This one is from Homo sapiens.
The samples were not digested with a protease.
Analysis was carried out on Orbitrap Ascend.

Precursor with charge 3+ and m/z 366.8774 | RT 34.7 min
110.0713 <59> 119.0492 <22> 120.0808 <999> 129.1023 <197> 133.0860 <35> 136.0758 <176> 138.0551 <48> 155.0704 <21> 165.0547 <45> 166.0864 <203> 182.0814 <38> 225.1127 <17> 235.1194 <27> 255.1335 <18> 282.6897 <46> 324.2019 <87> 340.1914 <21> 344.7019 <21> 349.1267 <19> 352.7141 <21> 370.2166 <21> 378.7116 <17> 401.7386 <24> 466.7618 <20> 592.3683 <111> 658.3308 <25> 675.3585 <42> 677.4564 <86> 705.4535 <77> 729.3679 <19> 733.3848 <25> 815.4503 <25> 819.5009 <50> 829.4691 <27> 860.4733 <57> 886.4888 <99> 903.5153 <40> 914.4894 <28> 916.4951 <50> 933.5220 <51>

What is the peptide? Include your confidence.
RKLGHLNNF
ID confidence: 98%
Other candidates: none

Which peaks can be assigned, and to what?
  120.0808 imm F
  166.0864 y1
  592.3683 b5
  677.4564 a6
  705.4535 b6
  110.0713 imm H
  819.5009 b7
  401.7386 b7-NH3++

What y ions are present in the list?
y1.

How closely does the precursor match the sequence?
theoretical_mz=366.8771; error=+0.9 ppm.